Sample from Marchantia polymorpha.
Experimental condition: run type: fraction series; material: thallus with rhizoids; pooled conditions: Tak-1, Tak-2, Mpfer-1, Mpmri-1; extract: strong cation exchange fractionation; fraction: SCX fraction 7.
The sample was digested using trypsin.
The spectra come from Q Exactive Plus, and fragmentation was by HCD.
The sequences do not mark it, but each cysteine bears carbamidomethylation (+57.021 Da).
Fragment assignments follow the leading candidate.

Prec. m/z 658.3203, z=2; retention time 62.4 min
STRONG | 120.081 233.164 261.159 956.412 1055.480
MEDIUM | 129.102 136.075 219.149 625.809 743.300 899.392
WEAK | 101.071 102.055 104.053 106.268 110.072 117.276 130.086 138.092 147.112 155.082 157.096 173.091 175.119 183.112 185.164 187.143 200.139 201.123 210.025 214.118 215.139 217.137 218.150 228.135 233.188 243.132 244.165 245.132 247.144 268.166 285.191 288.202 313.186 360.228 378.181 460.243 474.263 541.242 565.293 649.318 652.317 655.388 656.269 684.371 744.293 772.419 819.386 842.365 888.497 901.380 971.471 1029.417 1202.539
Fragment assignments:
147.112: y1+ +K
218.150: y2+ +A
378.181: y3+ +C
541.242: y4+ +Y
656.269: y5+ +D
743.300: y6+ +S
842.365: y7+ +V
899.392: y8+ +G
956.412: y9+ +G
1055.480: y10+ +V
1202.539: y11+ +F
261.159: b2+ +IF
360.228: b3+ +V
129.102: y1-H2O+
130.086: y1-NH3+
200.139: y2-H2O+
201.123: y2-NH3+
233.164: a2+
649.318: p-H2O++
157.096: internal-VG
214.118: internal-VGG
219.149: internal-FV-CO
247.144: internal-FV
313.186: internal-VGGV
120.081: immonium F
136.075: immonium Y
Peptide matches:
1. IFVGGVSDYCAK (high, 99%)
Mods: only the fixed ones; Elemental formula: C59H90N14O18S; Theoretical neutral mass: 1314.6278 Da; Precursor mass error: -1.3 ppm; Bonds covered: 11 of 11; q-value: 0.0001; Protein match: UspA domain-containing protein (AXG93_4129s1030, A0A176VFB6); Location: 149-160; Order not fixed by the main ion series: none